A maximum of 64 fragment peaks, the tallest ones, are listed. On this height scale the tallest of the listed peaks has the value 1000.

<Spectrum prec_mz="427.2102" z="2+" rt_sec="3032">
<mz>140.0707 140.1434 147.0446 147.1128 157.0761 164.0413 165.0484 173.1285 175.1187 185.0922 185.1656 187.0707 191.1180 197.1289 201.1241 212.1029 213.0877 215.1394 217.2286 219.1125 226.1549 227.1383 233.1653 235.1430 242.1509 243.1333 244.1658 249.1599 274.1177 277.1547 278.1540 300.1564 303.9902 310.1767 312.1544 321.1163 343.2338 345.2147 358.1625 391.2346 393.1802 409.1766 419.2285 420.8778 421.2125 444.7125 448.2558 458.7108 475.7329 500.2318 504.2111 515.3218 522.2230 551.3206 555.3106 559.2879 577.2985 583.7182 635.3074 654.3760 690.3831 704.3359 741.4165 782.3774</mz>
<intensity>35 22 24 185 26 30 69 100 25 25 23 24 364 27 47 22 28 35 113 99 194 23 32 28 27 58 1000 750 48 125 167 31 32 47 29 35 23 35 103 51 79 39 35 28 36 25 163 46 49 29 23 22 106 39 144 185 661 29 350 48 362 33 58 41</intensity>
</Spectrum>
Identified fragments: 147.1128 is y1; 191.1180 is a2; 219.1125 is b2; 278.1540 is y2; 358.1625 is int. LED; 393.1802 is y3; 504.2111 is y4-18; 522.2230 is y4; 635.3074 is y5; 782.3774 is y6
Likeliest peptide: AFLEDMK [almost certain, 99%]
Modified residues: none
Elemental formula: C38H60N8O12S
Mass error: +0.8 ppm
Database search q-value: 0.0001
Source protein: THUMP domain-containing protein 1 (THUMPD1, Q24K03)
Organism: Bos taurus
Order taken from the database: none
Another precursor seems to contribute: YLEGFPK, charge 2, m/z 427.23; its peaks: 244.1658 is y2; 277.1547 is b2; 391.2346 is y3; 448.2558 is y4; 577.2985 is y5; 690.3831 is y6

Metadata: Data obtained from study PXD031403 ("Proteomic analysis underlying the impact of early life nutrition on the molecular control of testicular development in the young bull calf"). The sample derives from Bos taurus. The sample: material: testes parenchyma. Protease for the digest: trypsin. Mass spectrometer: Q Exactive. Fragmentation method: HCD.